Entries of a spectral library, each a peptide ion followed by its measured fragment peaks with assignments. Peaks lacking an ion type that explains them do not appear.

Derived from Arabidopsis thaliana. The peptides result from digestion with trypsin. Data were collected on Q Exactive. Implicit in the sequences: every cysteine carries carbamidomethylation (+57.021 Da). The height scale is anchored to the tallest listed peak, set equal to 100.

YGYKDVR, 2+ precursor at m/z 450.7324
72.08 35 immonium V
84.08 15 immonium K-NH3
136.08 100 immonium Y
175.12 16 y1
193.10 10 a2
221.09 10 b2
259.16 4 y4++
274.19 84 y2
340.69 14 y5++
369.20 20 y6++
389.21 11 y3
464.22 3 int GYKD
512.25 3 b4
517.31 12 y4
627.28 5 b5
680.37 4 y5
737.39 5 y6
Confidence: 99%

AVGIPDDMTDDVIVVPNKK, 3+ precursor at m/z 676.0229
143.12 73 a2
171.11 37 b2
228.13 81 b3
313.22 42 a4
328.11 24 int PDD
340.20 16 int PNK
341.22 16 b4
486.30 100 y4
585.37 38 y5
684.44 25 y6
797.53 20 y7
843.42 50 y15++
1011.64 7 y9
1126.65 14 y10
1227.71 15 y11
Confidence: 99%

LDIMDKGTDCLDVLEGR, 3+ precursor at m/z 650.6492
175.12 16 y1
201.12 44 a2
229.12 54 b2
232.14 24 y2
361.19 14 y3
474.27 77 y4
573.34 62 y5
688.36 100 y6
739.35 16 y13++
801.45 22 y7
804.88 18 y14++
861.42 46 y15++
918.94 19 y16++
961.48 21 y8
1234.57 24 y11
Confidence: 99%